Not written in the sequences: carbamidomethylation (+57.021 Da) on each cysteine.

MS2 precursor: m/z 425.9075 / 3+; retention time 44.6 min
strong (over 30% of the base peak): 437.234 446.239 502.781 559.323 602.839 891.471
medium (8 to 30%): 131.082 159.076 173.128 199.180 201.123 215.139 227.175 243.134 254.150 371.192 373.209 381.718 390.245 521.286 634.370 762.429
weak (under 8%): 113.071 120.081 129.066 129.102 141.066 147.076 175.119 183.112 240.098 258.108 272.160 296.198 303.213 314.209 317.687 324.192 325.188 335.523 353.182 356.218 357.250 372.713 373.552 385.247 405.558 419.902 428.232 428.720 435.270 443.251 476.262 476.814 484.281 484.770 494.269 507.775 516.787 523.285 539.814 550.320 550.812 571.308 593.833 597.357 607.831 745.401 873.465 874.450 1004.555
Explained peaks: 175.119: y1 | 303.213: y2 | 390.245: y3 | 521.286: y4 | 634.370: y5 | 317.687: y5^2+ | 762.429: y6 | 381.718: y6^2+ | 891.471: y7 | 446.239: y7^2+ | 1004.555: y8 | 502.781: y8^2+ | 335.523: y8^3+ | 559.323: y9^2+ | 602.839: y10^2+ | 159.076: b2 | 272.160: b3 | 385.247: b4 | 745.401: y6-NH3 | 372.713: y6-H2O^2+ | 873.465: y7-H2O | 874.450: y7-NH3 | 437.234: y7-H2O^2+ | 494.269: y8-NH3^2+ | 550.320: y9-H2O^2+ | 550.812: y9-NH3^2+ | 593.833: y10-H2O^2+ | 141.066: b2-H2O | 254.150: b3-H2O | 131.082: a2 | 357.250: a4 | 419.902: prec-H2O^3+ | 173.128: internal SL-CO | 183.112: internal SL-H2O | 199.180: internal LI-CO | 201.123: internal SL | 215.139: internal IE-CO | 227.175: internal LI | 240.098: internal EQ-H2O | 243.134: internal IE | 258.108: internal EQ | 296.198: internal SLI-H2O | 314.209: internal SLI | 353.182: internal IEQ-H2O | 356.218: internal LIE | 371.192: internal IEQ | 443.251: internal SLIE
Putative peptide: ASLIEQLMSKR
Assignment confidence: 99%
Modified residues: none
Chemical formula: C54H98N16O17S
Precursor error: -0.8 ppm
Explained intensity: 92%
Cleavages seen: 10 of 10
Neutral mass: 1274.701 Da
Residues whose order the peaks leave open: none

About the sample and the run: Experimental condition: run type: standard. Which fragmentation method? HCD. Origin: chemical peptide synthesis.